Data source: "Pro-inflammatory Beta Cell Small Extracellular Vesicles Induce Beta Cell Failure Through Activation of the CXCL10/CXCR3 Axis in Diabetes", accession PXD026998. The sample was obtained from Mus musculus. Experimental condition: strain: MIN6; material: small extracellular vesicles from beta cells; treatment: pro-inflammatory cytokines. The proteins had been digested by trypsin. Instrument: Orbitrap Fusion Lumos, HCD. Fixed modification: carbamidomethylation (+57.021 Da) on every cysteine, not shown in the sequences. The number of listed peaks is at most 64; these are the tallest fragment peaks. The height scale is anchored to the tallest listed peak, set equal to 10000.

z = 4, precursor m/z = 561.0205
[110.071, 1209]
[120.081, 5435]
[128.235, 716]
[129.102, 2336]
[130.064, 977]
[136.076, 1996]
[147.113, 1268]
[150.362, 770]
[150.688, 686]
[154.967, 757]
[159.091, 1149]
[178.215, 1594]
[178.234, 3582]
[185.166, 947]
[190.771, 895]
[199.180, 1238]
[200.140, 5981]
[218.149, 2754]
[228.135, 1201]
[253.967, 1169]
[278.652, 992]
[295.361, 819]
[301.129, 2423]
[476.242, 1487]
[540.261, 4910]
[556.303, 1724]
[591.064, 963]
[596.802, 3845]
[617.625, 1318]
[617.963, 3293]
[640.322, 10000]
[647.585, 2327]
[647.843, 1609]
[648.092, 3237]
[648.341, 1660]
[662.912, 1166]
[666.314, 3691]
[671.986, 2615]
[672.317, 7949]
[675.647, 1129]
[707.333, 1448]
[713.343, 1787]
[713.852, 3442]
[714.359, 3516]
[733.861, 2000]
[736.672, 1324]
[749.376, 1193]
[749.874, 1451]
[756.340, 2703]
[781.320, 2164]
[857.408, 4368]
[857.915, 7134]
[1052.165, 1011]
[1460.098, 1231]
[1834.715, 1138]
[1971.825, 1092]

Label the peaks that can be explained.
y1 at 147.113 | y2 at 218.149 | y4 at 476.242 | y9 2+ at 540.261 | y10 2+ at 596.802 | y11 2+ at 640.322 | y12 2+ at 713.852 | y13 2+ at 749.376 | y15 2+ at 857.408 | y16 3+ at 617.625 | y17 3+ at 671.986 | b2 at 228.135 | y1-H2O at 129.102 | a2 at 200.140 | YH internal at 301.129 | H immonium at 110.071 | F immonium at 120.081 | Y immonium at 136.076 | y12 2+ M+1 at 714.359 | y13 2+ M+1 at 749.874 | y15 2+ M+1 at 857.915

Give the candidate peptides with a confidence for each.
NLYHSEAFSINFRDAEEAK
Confidence: very high
Also possible: none close

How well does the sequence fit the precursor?
From the calculated m/z, 561.0197, an error of +1.4 ppm follows.

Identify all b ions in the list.
b2.

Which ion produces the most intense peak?
For m/z 640.322, the assignment is y11 2+: the last 11 residues (SINFRDAEEAK), charge 2+.